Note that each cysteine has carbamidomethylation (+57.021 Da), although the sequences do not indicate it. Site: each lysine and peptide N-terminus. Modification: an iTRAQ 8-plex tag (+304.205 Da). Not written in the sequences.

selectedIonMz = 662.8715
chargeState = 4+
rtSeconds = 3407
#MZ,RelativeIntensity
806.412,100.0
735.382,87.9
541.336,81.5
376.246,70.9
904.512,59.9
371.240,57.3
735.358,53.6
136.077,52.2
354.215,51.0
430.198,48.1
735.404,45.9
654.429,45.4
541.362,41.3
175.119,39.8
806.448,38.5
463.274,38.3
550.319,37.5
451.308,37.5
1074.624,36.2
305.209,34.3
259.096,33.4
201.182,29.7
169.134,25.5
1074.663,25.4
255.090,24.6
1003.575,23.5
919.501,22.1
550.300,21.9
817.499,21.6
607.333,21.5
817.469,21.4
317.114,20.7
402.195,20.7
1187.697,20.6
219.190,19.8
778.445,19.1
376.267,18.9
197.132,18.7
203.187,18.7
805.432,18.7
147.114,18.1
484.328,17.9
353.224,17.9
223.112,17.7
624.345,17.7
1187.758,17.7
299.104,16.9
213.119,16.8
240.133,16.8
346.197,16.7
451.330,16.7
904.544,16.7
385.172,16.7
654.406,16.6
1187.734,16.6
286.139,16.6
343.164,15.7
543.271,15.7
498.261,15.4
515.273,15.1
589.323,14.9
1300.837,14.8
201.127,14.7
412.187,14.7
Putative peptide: ASSGQAISGGDLIIAVSYLGIPVR, probability 99%
Calculated mass: 2647.4852 Da
Precursor error: -10.7 ppm
Cleavages seen: 17 of 23
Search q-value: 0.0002
Precursor neutral mass: 2647.457 Da
Peak labels:
136.08 Y immonium
175.12 y1
286.14 int GDL
305.21 cleaved tag
354.22 y3-NH3
371.24 y3
376.25 b1
463.27 b2
484.33 y4
541.34 y5
550.32 b3
589.32 b4-H2O
607.33 b4
654.43 y6
735.40 b5
806.41 b6
817.50 y7
904.51 y8
919.50 b7
1003.58 y9
1074.62 y10
1187.70 y11

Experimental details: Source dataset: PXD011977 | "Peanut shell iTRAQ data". Material from Arachis hypogaea was analysed. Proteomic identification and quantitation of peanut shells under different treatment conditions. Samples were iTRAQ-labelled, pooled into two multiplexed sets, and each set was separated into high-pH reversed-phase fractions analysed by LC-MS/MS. Sample details: run type: fraction series; material: shell; extract: high-pH reversed-phase peptide fraction; itraq channels: mixed treatment conditions. Protease used: trypsin. Mass spectrometer: TripleTOF 5600.